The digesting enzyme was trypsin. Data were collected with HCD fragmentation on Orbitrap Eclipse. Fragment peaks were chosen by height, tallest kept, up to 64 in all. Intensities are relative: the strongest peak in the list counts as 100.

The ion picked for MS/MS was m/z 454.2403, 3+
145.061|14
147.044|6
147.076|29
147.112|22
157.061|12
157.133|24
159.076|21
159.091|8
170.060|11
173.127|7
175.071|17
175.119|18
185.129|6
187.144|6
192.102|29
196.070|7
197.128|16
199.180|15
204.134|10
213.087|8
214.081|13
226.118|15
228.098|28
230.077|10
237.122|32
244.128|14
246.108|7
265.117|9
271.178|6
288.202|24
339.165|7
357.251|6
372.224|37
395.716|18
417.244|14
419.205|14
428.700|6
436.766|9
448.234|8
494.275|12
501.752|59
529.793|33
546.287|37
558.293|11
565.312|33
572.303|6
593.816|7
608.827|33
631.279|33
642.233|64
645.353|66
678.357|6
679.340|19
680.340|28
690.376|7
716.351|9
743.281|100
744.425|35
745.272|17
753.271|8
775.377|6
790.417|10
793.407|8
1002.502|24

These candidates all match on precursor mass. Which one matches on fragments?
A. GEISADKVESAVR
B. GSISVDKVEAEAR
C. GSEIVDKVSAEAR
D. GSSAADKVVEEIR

D (GSSAADKVVEEIR). The b and y ions that match come to 1 for A, 4 for B, 4 for C and 13 for D.

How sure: 99%
Fragment ions:
| m/z | ion |
|---|---|
| 175.119 | y_1 |
| 288.202 | y_2 |
| 417.244 | y_3 |
| 546.287 | y_4 |
| 645.353 | y_5 |
| 744.425 | y_6 |
| 436.766 | y_7++ |
| 494.275 | y_8++ |
| 529.793 | y_9++ |
| 565.312 | y_10++ |
| 608.827 | y_11++ |
| 145.061 | b_2 |
| 716.351 | b_8 |
| 271.178 | y_2-NH3 |
| 214.081 | b_3-H2O |
| 448.234 | precursor-H2O+++ |
| 228.098 | SSA-H2O internal |
| 246.108 | SSA internal |